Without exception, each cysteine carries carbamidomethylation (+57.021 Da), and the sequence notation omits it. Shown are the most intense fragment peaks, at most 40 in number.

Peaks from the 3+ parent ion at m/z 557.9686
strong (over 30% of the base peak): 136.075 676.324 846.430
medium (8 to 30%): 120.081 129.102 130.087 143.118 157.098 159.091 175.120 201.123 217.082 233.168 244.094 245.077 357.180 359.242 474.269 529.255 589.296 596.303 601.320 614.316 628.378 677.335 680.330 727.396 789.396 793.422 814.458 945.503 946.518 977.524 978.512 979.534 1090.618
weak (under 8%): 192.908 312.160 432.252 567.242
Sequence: VGTLDQLVGLSDDLAR (prob. 0.99)
PTMs: none | Formula: C71H122N20O26 | Calculated monoisotopic mass: 1670.8839 Da | Matched intensity: 51% | Order not fixed by the main ion series: V1-G2, T3-Q6, G9-L10, L14-A15
Fragment ions:
129.102 → a2
157.098 → b2
175.120 → y1
201.123 → internal LS
244.094 → internal DQ
357.180 → internal LDQ
359.242 → y3
474.269 → y4
589.296 → y5
596.303 → b6-H2O
614.316 → b6
676.324 → y6
727.396 → b7
846.430 → y8
945.503 → y9

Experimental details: Protein digestion was performed with trypsin. Spectrometer: Q Exactive HF.